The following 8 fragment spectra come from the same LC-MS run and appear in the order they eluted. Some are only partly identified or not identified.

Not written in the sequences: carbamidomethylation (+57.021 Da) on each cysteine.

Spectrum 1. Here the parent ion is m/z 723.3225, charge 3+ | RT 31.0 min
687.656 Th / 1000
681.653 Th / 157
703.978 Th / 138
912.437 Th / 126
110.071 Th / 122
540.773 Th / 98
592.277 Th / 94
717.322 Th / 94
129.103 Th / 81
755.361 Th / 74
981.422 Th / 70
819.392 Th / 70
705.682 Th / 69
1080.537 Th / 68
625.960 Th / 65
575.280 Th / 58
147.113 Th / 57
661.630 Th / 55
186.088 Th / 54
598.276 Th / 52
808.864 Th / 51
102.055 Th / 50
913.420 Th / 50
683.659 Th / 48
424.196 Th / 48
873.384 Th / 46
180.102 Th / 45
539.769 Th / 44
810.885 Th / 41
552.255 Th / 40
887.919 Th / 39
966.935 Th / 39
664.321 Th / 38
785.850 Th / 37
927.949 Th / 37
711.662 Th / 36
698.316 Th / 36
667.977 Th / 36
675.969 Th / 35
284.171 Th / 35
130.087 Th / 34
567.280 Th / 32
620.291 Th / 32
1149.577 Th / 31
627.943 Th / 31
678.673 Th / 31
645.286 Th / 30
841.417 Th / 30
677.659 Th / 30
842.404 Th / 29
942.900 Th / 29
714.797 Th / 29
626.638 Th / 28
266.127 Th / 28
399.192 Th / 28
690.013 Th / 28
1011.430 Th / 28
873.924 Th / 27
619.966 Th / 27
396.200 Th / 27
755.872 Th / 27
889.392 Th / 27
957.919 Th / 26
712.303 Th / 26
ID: no confident match

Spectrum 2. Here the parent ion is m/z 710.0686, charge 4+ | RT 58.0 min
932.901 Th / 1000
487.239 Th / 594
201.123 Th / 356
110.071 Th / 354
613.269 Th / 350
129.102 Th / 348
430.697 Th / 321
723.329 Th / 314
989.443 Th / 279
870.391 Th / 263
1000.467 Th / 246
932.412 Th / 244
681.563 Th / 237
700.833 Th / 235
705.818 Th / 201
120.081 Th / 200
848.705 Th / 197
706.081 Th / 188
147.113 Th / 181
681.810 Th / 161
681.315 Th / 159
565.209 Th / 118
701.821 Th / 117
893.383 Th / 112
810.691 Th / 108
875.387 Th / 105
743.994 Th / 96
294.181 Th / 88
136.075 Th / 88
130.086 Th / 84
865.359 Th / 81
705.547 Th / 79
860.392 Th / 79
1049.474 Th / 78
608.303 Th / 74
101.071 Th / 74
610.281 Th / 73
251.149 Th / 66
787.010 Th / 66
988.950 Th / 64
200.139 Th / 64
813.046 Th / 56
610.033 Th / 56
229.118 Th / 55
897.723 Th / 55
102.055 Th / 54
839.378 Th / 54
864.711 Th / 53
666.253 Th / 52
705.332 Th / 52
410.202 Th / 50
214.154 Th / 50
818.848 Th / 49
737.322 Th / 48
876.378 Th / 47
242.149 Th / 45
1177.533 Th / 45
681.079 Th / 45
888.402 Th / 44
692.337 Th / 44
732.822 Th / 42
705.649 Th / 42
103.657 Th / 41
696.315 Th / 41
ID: DIGDINRTN(+0.98)ERDEGYDLHDEANFK
Match confidence: moderate, 70%
Other contenders: DIGDIN(+0.98)RTNERDEGYDLHDEANFK, very weak, 25%
These differ only in where the modification sits.
Fragment matches for the first candidate: 932.901 = b_16^2+, 487.239 = y_8^2+, 201.123 = a_2, 110.071 = imm H, 613.269 = y_15^3+, 129.102 = y_1-H2O, 430.697 = y_7^2+, 723.329 = y_6, 989.443 = b_17^2+, 870.391 = y_22^3+, 1000.467 = b_9, 681.563 = y_23^4+ M+1, 705.818 = precursor-NH3^4+, 120.081 = imm F, 848.705 = b_22^3+, 147.113 = y_1, 681.810 = y_23^4+ M+2, 681.315 = y_23^4+, 810.691 = b_21^3+, 875.387 = b_15^2+, 743.994 = b_19^3+, 294.181 = y_2, 136.075 = imm Y, 130.086 = y_1-NH3, 860.392 = y_7, 608.303 = y_5, 610.281 = b_6-H2O, 251.149 = int. LH, 787.010 = b_20^3+, 813.046 = y_20^3+, 229.118 = b_2, 897.723 = b_23^3+, 102.055 = imm E, 737.322 = y_18^3+, 705.649 = b_18^3+

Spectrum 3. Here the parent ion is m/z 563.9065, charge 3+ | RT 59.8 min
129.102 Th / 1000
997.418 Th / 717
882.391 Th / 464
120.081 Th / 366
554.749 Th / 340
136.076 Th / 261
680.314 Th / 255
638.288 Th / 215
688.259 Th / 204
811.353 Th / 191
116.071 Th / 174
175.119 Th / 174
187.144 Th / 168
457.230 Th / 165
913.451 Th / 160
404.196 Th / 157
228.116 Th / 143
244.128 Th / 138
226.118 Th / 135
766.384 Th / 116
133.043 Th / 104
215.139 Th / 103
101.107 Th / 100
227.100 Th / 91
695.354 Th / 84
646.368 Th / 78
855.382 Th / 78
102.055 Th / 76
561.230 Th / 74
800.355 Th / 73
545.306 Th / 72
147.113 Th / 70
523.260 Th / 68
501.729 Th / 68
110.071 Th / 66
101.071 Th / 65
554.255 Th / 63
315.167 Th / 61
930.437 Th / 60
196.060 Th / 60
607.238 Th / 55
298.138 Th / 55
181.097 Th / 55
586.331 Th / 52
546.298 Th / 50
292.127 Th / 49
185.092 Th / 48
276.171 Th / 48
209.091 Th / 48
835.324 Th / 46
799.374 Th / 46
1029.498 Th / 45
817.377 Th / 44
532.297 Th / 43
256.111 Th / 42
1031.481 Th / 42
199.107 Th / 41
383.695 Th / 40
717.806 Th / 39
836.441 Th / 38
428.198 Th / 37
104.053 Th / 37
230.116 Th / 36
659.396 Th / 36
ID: CLDTT(-18.01)DFCYKPCK
Match confidence: very weak, 20%
Other contenders: CLDT(-18.01)TDFCYKPCK, very weak, 20%; CLD(-18.01)TTDFCYKPCK, very weak, 5%; CLDTTD(-18.01)FCYKPCK, very weak, 5%
These differ only in where the modification sits.
Fragment matches for the first candidate: 129.102 = y_1-H2O, 120.081 = imm F, 136.076 = imm Y, 688.259 = b_6, 404.196 = y_3, 133.043 = a_1, 101.107 = imm K, 695.354 = y_5, 855.382 = y_6, 147.113 = y_1, 501.729 = y_7^2+, 835.324 = b_7, 532.297 = y_4, 256.111 = b_2-H2O, 428.198 = y_6^2+

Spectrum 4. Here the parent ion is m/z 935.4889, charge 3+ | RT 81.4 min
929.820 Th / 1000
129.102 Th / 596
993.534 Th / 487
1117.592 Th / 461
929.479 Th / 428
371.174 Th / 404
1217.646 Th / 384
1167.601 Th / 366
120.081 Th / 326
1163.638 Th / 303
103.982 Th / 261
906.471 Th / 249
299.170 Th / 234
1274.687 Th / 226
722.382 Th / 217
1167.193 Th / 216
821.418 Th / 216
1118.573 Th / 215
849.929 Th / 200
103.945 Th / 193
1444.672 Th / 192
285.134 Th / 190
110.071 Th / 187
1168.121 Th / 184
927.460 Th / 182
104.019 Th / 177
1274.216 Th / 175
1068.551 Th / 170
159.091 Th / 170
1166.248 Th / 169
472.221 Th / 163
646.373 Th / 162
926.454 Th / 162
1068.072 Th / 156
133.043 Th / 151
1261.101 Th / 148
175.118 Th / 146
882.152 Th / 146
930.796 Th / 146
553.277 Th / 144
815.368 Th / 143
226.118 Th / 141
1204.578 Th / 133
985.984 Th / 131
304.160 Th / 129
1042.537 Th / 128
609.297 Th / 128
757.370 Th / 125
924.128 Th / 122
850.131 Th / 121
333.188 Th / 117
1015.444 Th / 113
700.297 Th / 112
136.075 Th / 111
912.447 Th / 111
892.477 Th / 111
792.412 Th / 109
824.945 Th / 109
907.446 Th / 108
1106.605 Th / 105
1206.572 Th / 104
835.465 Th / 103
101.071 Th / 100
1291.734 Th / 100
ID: CPLTVVQSRN(+0.98)ELDKGIGTIISSPYR
Match confidence: moderate, 70%
Other contenders: CPLTVVQ(+0.98)SRNELDKGIGTIISSPYR, very weak, 20%
These differ only in where the modification sits.
Fragment matches for the first candidate: 929.820 = precursor-NH3^3+, 993.534 = y_9, 1117.592 = y_20^2+, 929.479 = precursor-H2O^3+, 371.174 = b_3, 1217.646 = y_22^2+, 1163.638 = y_11, 906.471 = b_16^2+, 722.382 = y_6, 821.418 = b_14^2+, 849.929 = b_15^2+, 472.221 = b_4, 646.373 = y_12^2+, 926.454 = b_17-NH3^2+, 133.043 = a_1, 175.118 = y_1, 882.152 = y_24^3+, 553.277 = b_5-H2O, 609.297 = y_5, 757.370 = b_13^2+, 136.075 = imm Y, 824.945 = y_15^2+, 1106.605 = y_10, 835.465 = y_7, 101.071 = imm Q, 1291.734 = y_12

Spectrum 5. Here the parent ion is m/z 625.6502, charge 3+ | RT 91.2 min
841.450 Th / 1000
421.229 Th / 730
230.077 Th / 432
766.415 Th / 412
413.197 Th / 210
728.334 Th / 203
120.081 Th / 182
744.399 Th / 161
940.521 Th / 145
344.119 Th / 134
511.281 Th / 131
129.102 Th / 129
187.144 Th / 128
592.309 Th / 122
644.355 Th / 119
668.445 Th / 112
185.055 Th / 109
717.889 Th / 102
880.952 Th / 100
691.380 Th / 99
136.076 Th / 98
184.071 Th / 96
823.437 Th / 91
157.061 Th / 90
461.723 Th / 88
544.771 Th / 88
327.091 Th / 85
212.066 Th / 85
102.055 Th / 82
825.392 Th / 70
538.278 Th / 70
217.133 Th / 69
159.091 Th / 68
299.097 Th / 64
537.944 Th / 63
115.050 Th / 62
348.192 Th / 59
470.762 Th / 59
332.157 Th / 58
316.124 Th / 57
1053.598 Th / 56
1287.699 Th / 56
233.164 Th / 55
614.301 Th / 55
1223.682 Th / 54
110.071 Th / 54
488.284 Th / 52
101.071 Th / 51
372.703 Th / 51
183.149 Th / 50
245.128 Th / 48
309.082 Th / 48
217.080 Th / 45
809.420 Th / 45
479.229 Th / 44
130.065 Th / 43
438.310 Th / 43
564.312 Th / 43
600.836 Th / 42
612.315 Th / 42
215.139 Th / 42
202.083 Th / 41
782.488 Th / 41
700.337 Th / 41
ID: NN(+0.98)NPFSFLVPPKESQR
Match confidence: moderate, 75%
Other contenders: N(+0.98)NNPFSFLVPPKESQR, very weak, 20%
These differ only in where the modification sits.
Fragment matches for the first candidate: 841.450 = y_7, 421.229 = y_7^2+, 230.077 = b_2, 766.415 = y_13^2+, 120.081 = imm F, 744.399 = y_6, 940.521 = y_8, 344.119 = b_3, 511.281 = y_13^3+, 592.309 = int. PFSFL, 644.355 = y_11^2+, 717.889 = y_12^2+, 880.952 = y_15^2+, 691.380 = int. PFSFLV, 823.437 = y_14^2+, 327.091 = b_3-NH3, 212.066 = b_2-H2O, 102.055 = imm E, 217.133 = int. PF-CO, 348.192 = int. SFL, 470.762 = y_8^2+, 332.157 = int. PFS, 316.124 = a_3, 1053.598 = y_9, 1287.699 = y_11, 101.071 = imm Q, 372.703 = y_6^2+, 245.128 = int. PF, 217.080 = int. ES, 479.229 = int. PFSF, 600.836 = y_10^2+, 202.083 = a_2

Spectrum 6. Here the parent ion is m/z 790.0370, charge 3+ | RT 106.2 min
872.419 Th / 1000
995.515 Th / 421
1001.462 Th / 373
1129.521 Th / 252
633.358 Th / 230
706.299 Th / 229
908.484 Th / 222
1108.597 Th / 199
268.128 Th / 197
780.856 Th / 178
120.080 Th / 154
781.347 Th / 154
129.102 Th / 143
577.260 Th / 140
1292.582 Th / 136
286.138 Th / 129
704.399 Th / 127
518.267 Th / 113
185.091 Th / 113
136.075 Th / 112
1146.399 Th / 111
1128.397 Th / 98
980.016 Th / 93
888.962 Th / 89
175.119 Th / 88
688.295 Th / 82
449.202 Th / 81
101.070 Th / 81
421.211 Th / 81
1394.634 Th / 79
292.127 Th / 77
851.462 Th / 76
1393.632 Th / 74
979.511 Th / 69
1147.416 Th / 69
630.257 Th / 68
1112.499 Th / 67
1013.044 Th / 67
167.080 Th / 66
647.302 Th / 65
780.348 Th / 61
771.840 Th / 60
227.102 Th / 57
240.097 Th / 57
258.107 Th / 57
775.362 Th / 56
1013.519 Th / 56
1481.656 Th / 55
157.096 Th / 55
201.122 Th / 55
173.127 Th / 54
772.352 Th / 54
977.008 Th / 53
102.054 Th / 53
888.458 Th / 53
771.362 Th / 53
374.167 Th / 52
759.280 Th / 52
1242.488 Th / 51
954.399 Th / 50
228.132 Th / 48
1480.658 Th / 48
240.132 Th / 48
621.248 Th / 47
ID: QQEEEN(+0.98)EGSNILSGFAPEFLK picked at isotope +1
Match confidence: moderate, 80%
Other contenders: QQEEENEGSN(+0.98)ILSGFAPEFLK picked at isotope +1, very weak, 5%
Fragment matches for the first candidate: 995.515 = y_9, 633.358 = y_5, 908.484 = y_8, 1108.597 = y_10, 120.080 = imm F, 129.102 = y_1-H2O, 704.399 = y_6, 1128.397 = b_10-H2O, 101.070 = a_1, 292.127 = int. SGF, 851.462 = y_7, 240.097 = b_2-NH3, 102.054 = imm E, 374.167 = int. PEF, 759.280 = b_6

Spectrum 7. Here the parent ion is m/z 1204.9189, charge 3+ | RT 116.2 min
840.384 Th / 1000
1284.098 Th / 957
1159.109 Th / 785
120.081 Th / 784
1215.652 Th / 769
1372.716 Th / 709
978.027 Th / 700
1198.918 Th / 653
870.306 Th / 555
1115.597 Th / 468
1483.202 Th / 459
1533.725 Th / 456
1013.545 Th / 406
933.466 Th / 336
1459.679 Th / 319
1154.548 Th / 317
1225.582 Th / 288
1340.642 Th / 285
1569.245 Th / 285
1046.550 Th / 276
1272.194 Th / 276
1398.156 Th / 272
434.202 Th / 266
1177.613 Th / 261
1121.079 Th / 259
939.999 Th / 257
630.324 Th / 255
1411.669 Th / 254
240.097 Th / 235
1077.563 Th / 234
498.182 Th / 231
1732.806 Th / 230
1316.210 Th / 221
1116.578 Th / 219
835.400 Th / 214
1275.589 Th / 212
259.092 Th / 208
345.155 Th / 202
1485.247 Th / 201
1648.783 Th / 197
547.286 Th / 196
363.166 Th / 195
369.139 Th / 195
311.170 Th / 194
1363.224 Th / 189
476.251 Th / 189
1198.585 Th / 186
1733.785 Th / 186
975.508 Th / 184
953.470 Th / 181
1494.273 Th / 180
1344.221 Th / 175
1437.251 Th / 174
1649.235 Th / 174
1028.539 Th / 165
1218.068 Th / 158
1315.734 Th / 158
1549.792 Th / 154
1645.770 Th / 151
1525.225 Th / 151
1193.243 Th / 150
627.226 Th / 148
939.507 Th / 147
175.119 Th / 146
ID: QQEEEN(+0.98)EGSNILSGFAPEFLKEAFGVN(+0.98)MQIVR
Match confidence: very weak, 15%
Other contenders: QQEEEN(+0.98)EGSNILSGFAPEFLKEAFGVNMQ(+0.98)IVR, very weak, 5%; QQEEENEGSN(+0.98)ILSGFAPEFLKEAFGVN(+0.98)MQIVR, very weak, 5%
These differ only in where the modification sits.
Fragment matches for the first candidate: 120.081 = imm F, 1198.918 = precursor-H2O^3+, 870.306 = b_7-H2O, 1177.613 = y_21^2+, 1121.079 = y_20^2+, 939.999 = y_16^2+, 240.097 = b_2-NH3, 1077.563 = y_19^2+, 498.182 = b_4-NH3, 1485.247 = y_27^2+, 363.166 = int. SGFA, 369.139 = b_3-NH3, 1363.224 = y_25^2+, 476.251 = int. KEAF, 975.508 = y_17^2+, 1549.792 = y_28^2+, 627.226 = b_5-NH3, 175.119 = y_1

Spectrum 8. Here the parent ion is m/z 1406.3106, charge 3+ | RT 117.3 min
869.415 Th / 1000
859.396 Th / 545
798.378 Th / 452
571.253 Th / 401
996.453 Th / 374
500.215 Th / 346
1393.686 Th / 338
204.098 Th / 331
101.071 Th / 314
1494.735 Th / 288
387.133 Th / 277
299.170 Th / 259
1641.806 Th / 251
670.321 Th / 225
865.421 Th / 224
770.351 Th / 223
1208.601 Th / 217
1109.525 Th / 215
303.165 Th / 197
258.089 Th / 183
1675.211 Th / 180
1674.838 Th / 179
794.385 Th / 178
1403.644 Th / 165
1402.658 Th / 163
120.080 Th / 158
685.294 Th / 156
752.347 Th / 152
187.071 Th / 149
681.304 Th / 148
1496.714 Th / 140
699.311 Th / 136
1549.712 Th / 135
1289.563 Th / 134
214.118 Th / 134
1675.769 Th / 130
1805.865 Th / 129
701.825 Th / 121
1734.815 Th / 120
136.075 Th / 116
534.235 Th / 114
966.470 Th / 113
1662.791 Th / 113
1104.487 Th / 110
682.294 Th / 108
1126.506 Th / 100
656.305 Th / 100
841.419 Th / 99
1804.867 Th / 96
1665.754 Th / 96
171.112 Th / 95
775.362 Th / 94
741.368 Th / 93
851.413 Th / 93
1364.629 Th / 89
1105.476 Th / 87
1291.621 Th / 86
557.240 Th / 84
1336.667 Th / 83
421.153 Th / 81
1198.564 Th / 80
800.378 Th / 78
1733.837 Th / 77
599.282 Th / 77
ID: VAQPCEIAPCYLFLATCQDSSYFTGQVLHPN(+0.98)GGMVVNA picked at isotope +1
Match confidence: moderate, 75%
Other contenders: VAQPCEIAPCYLFLATCQ(+0.98)DSSYFTGQVLHPN(+0.98)GGMVVNA, very weak, 15%
Deamidation and a 13C precursor both add about 1 Da.
Fragment matches for the first candidate: 869.415 = b_8, 859.396 = y_9, 798.378 = b_7, 571.253 = int. PCEIA, 996.453 = y_10, 500.215 = int. PCEI, 1393.686 = y_14, 204.098 = y_2, 101.071 = imm Q, 1494.735 = y_15, 387.133 = int. PCE, 299.170 = b_3, 1641.806 = y_16, 1208.601 = y_12, 303.165 = y_3, 258.089 = int. PC, 794.385 = int. PCYLFL, 1402.658 = b_12, 120.080 = imm F, 685.294 = b_6, 187.071 = y_2-NH3, 681.304 = int. PCYLF, 1549.712 = b_13, 1289.563 = b_11, 214.118 = int. VN, 1805.865 = y_17 M+1, 136.075 = imm Y, 534.235 = int. PCYL, 966.470 = b_9, 1662.791 = b_14, 1126.506 = b_10, 841.419 = a_8, 1804.867 = y_17, 1665.754 = y_30-NH3^2+, 171.112 = b_2, 851.413 = b_8-H2O, 557.240 = int. PN(+0.98)GGMV, 1336.667 = y_13, 421.153 = int. PCY, 1733.837 = b_15

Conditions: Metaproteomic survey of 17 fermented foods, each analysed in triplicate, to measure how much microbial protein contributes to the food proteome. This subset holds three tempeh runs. The sample: material: tempeh; extract: SDS lysate, S-Trap tryptic peptides. Digestion: trypsin. Instrument = Orbitrap Exploris 480; fragmentation = HCD.